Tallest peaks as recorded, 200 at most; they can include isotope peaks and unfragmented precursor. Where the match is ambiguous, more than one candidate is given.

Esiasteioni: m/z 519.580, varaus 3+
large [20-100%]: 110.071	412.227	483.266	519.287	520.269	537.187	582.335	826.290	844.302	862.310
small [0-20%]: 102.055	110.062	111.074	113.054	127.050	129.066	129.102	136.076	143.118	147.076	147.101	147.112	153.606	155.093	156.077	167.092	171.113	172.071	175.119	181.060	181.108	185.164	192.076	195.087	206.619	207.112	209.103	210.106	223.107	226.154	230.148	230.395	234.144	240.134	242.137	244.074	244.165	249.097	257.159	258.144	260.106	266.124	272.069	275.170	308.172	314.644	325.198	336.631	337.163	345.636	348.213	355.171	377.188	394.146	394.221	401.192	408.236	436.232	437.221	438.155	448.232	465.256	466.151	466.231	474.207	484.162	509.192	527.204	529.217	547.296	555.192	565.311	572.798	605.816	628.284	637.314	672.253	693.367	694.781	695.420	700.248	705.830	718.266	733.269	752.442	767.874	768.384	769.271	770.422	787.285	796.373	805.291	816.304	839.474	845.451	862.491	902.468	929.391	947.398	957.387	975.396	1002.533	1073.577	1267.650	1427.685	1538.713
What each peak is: 147.112 y(1), 275.170 y(2), 412.227 y(3), 206.619 y(3)(2+), 483.266 y(4), 242.137 y(4)(2+), 582.335 y(5), 695.420 y(6), 348.213 y(6)(2+), 752.442 y(7), 839.474 y(8), 1002.533 y(9), 1073.577 y(10), 605.816 y(11)(2+), 1267.650 y(12), 1427.685 y(13), 484.162 b(4), 555.192 b(5), 718.266 b(6), 805.291 b(7), 862.310 b(8), 975.396 b(9), 129.102 y(1)-H2O, 257.159 y(2)-H2O, 258.144 y(2)-NH3, 394.221 y(3)-H2O, 465.256 y(4)-H2O, 565.311 y(5)-NH3, 705.830 y(13)-NH3(2+), 272.069 b(2)-H2O, 466.151 b(4)-H2O, 537.187 b(5)-H2O, 700.248 b(6)-H2O, 787.285 b(7)-H2O, 394.146 b(7)-H2O(2+), 844.302 b(8)-H2O, 957.387 b(9)-H2O, 102.055 a(1), 527.204 a(5), 947.398 a(9), 143.118 int(GI-CO), 167.092 int(GH-CO), 171.113 int(GI), 181.108 int(HA-CO), 195.087 int(GH), 209.103 int(HA), 266.124 int(HQ), 308.172 int(VAH), 337.163 int(AHQ), 436.232 int(VAHQ), 110.071 imm(H), 136.076 imm(Y), 111.074 imm(H) isotope, 210.106 int(HA) isotope
Top hit: EC(cam)GHAYSGIVAHQK
Estimated probability: 99%
Modified residues: carbamidomethylation on C2
Formula: C66H101N21O21S
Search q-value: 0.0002

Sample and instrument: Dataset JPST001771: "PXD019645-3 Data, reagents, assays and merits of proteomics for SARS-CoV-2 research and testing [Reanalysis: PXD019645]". Experimental condition: material: cells. Proteolysis was carried out with trypsin. The mass spectrometer was Orbitrap Fusion Lumos.